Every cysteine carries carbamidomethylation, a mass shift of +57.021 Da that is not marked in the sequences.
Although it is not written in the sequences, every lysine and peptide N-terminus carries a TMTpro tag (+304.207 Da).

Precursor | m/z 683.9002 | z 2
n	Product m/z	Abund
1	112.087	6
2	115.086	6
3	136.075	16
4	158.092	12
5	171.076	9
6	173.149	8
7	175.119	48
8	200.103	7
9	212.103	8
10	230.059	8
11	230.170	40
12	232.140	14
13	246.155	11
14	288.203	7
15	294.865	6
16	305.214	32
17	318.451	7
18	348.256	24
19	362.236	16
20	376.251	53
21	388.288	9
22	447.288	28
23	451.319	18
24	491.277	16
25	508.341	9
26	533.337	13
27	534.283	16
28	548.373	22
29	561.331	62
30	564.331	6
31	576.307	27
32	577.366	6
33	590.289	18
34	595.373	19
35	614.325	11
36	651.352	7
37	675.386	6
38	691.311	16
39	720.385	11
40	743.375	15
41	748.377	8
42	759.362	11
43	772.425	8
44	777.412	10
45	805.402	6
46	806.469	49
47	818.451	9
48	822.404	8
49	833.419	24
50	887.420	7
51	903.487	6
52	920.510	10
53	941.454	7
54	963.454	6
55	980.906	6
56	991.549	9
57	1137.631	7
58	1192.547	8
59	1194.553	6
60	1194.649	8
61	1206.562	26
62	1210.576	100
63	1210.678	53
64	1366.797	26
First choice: AANPNSGK, probability 99%
Formula: C46[13C]14H101N13[15N]4O18
Calculated monoisotopic mass: 1365.7862 Da
Error: -0.2 ppm
Intensity explained: 35%
Observed mass: 1365.786 Da
Peak assignments: 451.319 = y1, 508.341 = y2, 595.373 = y3, 806.469 = y5, 920.510 = y6, 991.549 = y7, 376.251 = b1, 447.288 = b2, 561.331 = b3, 772.425 = b5, 577.366 = y3-H2O, 903.487 = y6-NH3, 348.256 = a1, 533.337 = a3, 675.386 = p-NH3²⁺, 1366.797 = p, 305.214 = intact tag

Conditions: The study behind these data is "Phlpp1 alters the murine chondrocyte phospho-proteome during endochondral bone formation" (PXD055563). This sample is of Mus musculus origin. Experimental condition: material: chondrocytes; extract: total protein (unenriched); fraction: 06. Protease for the digest: trypsin. Measurements were performed with Orbitrap Fusion Lumos as the instrument.